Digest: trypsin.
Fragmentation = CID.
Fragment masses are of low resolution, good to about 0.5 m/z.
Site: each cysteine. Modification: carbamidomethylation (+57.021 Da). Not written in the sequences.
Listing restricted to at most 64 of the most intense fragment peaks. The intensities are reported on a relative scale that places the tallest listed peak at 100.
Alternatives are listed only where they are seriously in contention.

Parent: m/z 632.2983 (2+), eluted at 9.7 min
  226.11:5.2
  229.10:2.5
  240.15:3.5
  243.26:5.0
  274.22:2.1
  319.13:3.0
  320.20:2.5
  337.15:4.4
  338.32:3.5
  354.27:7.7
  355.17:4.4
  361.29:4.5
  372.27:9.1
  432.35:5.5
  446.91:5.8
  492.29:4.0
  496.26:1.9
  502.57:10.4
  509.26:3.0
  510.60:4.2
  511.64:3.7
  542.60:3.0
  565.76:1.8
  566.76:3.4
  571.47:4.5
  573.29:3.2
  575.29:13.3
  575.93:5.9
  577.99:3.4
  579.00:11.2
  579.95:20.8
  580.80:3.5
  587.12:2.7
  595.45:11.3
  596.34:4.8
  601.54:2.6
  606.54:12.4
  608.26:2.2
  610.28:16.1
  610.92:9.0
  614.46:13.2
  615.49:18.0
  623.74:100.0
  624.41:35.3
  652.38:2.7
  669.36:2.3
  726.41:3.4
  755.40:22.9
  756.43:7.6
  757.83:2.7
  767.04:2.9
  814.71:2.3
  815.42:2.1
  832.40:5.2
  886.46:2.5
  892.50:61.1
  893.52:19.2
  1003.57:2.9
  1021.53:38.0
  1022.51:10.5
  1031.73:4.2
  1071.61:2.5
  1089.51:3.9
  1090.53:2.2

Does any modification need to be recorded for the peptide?
No reportable modification.

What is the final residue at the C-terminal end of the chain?
R, arginine.

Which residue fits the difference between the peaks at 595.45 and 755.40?
Gap: 159.95 | Match: cysteine (C) with carbamidomethylation | Residue mass: 160.03

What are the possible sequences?
NKEHCYASVR [99%]

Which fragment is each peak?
[(226.11, "b2-NH3+"), (243.26, "b2+"), (274.22, "y2+"), (354.27, "b3-H2O+"), (361.29, "y3+"), (372.27, "b3+"), (432.35, "y4+"), (446.91, "y7++"), (492.29, "b4-NH3+"), (502.57, "y8-H2O++"), (509.26, "b4+"), (575.29, "y9++"), (595.45, "y5+"), (596.34, "y5+ isotope"), (623.74, "precursor-H2O++"), (652.38, "b5-NH3+"), (669.36, "b5+"), (755.40, "y6+"), (756.43, "y6+ isotope"), (815.42, "b6-NH3+"), (832.40, "b6+"), (886.46, "b7-NH3+"), (892.50, "y7+"), (893.52, "y7+ isotope"), (1003.57, "y8-H2O+"), (1021.53, "y8+"), (1022.51, "y8+ isotope"), (1071.61, "b9-H2O+"), (1089.51, "b9+"), (1090.53, "b9+ isotope")]